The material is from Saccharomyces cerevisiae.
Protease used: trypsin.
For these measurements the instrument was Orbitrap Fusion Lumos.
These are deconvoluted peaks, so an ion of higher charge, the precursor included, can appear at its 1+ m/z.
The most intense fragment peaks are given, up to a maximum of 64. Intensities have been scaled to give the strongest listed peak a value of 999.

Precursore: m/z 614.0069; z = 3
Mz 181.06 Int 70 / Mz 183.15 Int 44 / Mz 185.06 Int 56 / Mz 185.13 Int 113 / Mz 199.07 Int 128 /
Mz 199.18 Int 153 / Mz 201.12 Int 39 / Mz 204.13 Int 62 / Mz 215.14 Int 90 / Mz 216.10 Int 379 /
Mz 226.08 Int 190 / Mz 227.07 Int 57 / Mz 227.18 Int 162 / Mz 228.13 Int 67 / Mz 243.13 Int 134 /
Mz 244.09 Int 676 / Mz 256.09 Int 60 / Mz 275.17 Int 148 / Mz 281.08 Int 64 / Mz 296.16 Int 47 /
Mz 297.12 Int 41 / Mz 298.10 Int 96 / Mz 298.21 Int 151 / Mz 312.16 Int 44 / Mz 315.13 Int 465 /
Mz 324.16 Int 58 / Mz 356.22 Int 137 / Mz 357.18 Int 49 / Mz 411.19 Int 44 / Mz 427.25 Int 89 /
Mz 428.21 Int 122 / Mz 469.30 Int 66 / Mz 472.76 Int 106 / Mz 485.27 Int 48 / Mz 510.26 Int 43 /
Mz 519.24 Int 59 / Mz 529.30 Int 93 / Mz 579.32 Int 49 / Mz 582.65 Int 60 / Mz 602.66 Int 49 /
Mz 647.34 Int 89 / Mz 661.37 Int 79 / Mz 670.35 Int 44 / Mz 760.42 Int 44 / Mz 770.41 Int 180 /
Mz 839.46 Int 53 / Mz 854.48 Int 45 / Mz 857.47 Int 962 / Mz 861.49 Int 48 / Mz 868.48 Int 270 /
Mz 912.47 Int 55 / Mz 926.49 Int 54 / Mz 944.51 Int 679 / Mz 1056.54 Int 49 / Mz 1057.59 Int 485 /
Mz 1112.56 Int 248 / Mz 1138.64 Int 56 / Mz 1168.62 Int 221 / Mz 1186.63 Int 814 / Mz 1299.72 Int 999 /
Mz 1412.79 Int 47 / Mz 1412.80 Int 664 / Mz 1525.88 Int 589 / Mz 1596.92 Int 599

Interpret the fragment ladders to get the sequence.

In neutral form, the 3+ precursor at m/z 614.0069 has a mass of 1838.999 Da.

y series, read from the C-terminus, beginning at water plus a proton (19.018):
y2 204.13: +185.11 = maybe G + K; order not shown
y3 275.17: +71.04 = A
y5 519.24: +244.07 = maybe D + E, or M(+15.99) + P; order not shown
y6 647.34: +128.10 = K
y7 760.42: +113.08 = L/I
y8 857.47: +97.05 = P
y9 944.51: +87.04 = S
y10 1057.59: +113.08 = L/I
y11 1186.63: +129.04 = E
y12 1299.72: +113.09 = L/I
y13 1412.80: +113.08 = L/I
y14 1525.88: +113.08 = L/I
y15 1596.92: +71.04 = A
From the final y ion to the whole peptide (MH+): 243.09 = maybe D + Q, or E + N, or G + W; order not shown

Take a proton (1.007) as the start and read the b series from the N-terminus:
b2 244.09: +243.08 = maybe D + Q, or E + N, or G + W; order not shown
b3 315.13: +71.04 = A
b4 428.21: +113.08 = L/I

These singly charged ions give only part of the sequence: {243.08}ALLLELSPLK{244.07}A{185.11}. Mass does not tell L from I, so L stands for either.

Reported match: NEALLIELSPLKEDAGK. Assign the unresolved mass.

Gap 243.08 -> NE (243.086)
Gap 244.07 -> ED (244.070)
Gap 185.11 -> GK (185.116)
Whole peptide: calculated 1838.999 Da, measured 1838.999.

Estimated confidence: confident, 99%
Fragment ions:
ion	m/z
internal AL	185.13
internal LL-28	199.18
internal LS	201.12
y2	204.13
internal IE-28	215.14
a2	216.10
b2-18	226.08
b2-17	227.07
internal LL	227.18
internal IE	243.13
b2	244.09
y3	275.17
b3-18	297.12
b3-17	298.10
internal ALL	298.21
b3	315.13
internal LIE	356.22
b4-17	411.19
internal EALL	427.25
b4	428.21
internal LLIE	469.30
y9(2+)	472.76
y5	519.24
y10(2+)	529.30
y6	647.34
y7	760.42
y8-18	839.46
y16-18(2+)	854.48
y8	857.47
y9-18	926.49
y9	944.51
y10	1057.59
y11-18	1168.62
y11	1186.63
y12	1299.72
y13	1412.80
y14	1525.88
y15	1596.92